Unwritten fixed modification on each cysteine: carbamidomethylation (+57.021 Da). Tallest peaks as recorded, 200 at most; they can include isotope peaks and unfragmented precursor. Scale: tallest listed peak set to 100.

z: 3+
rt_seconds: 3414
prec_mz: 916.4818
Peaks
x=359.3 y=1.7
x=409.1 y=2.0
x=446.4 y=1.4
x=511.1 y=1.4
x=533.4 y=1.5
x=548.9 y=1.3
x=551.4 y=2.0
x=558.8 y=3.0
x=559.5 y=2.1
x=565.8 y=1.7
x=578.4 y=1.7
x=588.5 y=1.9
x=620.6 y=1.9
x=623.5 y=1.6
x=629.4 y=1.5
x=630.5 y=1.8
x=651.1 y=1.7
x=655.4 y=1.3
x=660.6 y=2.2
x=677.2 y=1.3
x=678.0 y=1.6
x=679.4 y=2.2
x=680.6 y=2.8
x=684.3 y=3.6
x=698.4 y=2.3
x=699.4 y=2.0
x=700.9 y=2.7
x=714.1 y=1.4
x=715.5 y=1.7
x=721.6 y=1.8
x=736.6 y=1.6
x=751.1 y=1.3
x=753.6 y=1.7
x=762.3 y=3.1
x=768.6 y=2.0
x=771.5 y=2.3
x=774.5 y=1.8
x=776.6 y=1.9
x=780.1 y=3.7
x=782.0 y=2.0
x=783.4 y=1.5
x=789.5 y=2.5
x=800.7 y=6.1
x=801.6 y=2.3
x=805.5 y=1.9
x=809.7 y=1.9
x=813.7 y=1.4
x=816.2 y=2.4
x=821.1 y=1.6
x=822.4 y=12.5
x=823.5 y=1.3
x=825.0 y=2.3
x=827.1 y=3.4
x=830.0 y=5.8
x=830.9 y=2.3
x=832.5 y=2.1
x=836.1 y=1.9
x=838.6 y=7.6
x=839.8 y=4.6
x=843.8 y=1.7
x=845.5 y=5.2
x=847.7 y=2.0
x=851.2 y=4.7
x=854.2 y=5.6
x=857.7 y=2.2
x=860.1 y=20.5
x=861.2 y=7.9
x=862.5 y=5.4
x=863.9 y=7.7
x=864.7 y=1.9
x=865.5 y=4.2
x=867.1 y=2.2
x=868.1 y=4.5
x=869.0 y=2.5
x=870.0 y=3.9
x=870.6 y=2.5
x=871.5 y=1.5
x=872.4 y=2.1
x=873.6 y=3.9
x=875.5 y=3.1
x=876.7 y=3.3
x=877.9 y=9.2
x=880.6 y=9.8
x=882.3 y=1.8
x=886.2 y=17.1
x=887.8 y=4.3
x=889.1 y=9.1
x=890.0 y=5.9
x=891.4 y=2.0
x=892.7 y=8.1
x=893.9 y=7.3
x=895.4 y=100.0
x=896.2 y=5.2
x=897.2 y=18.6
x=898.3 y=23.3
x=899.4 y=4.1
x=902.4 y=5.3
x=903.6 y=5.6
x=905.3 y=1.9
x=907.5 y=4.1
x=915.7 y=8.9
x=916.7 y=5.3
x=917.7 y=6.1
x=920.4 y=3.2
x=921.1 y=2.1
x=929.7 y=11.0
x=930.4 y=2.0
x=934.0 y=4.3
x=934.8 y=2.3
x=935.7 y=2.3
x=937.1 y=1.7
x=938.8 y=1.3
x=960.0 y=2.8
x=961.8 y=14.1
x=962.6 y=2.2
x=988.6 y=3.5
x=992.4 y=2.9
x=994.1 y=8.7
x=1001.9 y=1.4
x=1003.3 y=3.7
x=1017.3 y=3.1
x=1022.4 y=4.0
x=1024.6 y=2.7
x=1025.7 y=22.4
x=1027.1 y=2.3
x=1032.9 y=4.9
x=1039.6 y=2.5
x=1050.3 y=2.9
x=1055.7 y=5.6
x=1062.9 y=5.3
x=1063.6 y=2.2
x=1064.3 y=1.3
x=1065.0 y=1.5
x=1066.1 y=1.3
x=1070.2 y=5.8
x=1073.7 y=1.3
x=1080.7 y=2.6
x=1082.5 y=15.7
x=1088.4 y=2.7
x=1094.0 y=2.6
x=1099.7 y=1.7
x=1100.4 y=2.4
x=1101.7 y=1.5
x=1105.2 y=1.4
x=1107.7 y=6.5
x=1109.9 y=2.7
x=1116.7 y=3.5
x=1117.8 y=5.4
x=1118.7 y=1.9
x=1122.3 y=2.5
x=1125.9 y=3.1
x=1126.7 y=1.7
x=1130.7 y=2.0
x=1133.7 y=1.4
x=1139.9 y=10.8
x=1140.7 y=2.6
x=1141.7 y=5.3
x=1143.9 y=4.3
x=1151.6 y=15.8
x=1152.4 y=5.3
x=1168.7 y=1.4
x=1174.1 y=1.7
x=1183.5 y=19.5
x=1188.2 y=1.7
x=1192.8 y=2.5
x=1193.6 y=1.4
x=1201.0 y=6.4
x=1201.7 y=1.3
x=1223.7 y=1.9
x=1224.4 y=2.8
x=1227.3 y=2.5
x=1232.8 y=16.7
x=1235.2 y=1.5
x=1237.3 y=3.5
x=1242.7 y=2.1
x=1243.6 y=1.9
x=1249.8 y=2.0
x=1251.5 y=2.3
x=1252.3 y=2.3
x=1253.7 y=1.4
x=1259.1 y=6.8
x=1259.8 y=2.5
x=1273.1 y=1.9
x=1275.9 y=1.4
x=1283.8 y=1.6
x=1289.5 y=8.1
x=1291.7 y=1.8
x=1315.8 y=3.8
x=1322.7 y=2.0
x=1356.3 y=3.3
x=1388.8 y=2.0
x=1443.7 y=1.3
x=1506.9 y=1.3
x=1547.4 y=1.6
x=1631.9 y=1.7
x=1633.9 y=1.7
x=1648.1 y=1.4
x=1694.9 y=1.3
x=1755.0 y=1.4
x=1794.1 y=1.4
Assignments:
y7	872.4
y9	1116.7
y15++	897.2
y16++	961.8
y17++	1025.7
y18++	1082.5
y19++	1139.9
y20++	1183.5
y21++	1232.8
y21+++	822.4
y22++	1289.5
b7	698.4
b12	1242.7
b17-H2O++	929.7
y22+++ or y14-NH3++	860.1
b12 M+1	1243.6
Suggested sequence: GLLVSDIKEGTEM(+15.99)IEPFIERIEGR
Match confidence: strong
Competing matches: n/a
Molecular formula: C120H199N31O40S; Monoisotopic mass: 2746.4211 Da; Matched intensity: 21%; Bond coverage: 11 of 23; Neutral mass: 2746.424 Da; Order taken from the database: G1-L2, G10-E12, M13-E15, P16-F17, I18-R24

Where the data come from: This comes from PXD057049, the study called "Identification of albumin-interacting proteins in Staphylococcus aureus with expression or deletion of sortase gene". Organism: Staphylococcus aureus. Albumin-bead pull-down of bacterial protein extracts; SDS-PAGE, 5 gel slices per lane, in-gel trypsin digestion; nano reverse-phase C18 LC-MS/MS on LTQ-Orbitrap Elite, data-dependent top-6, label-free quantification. Sample details: genotype: wild type; treatment: albumin bait; extract: albumin pull-down. Protein digestion was performed with trypsin. Run on LTQ Orbitrap Elite, fragmented with CID. MS2 resolution: low (0.5 m/z tolerance).